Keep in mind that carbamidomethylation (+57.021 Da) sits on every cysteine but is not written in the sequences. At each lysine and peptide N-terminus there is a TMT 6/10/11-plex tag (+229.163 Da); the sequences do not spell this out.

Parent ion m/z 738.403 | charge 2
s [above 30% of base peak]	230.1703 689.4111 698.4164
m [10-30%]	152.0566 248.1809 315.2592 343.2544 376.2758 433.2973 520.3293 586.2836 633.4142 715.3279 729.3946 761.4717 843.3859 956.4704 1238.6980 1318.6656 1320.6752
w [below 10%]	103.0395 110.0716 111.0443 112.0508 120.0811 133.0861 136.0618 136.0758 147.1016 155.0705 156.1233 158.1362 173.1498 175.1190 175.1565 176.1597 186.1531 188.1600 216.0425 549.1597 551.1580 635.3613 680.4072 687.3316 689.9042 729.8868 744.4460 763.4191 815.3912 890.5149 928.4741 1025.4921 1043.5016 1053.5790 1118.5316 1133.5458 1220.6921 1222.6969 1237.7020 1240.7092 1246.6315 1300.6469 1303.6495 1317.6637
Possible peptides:
#1 LY(+79.97)EQLSGK | 99%
Theoretical neutral mass: 1474.7838 Da
Backbone bonds with an ion: 7 of 7
From protein: Phosphatidylethanolamine-binding protein 1 (PEBP1, P30086)
Residues: 180-187
Protein's organism: Homo sapiens
Neutral mass: 1474.791 Da
Residues whose order the peaks leave open: none
Peak assignments:
- 136.0758: immonium Y
- 216.0425: immonium Y(ph)
- 230.1703: cleaved tag
- 315.2592: a1
- 343.2544: b1
- 376.2758: y1
- 433.2973: y2
- 520.3293: y3
- 586.2836: b2
- 633.4142: y4
- 687.3316: a3
- 689.4111: parent-H3PO4++
- 715.3279: b3
- 729.3946: parent-H2O++
- 729.8868: parent-NH3++
- 744.4460: y5-NH3
- 761.4717: y5
- 815.3912: a4
- 843.3859: b4
- 890.5149: y6
- 928.4741: a5
- 956.4704: b5
- 1025.4921: b6-H2O
- 1043.5016: b6
- 1133.5458: y7

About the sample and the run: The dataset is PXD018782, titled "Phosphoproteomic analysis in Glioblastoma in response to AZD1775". Organism: Homo sapiens. Proteins were digested with trypsin. Peptides were fragmented with HCD.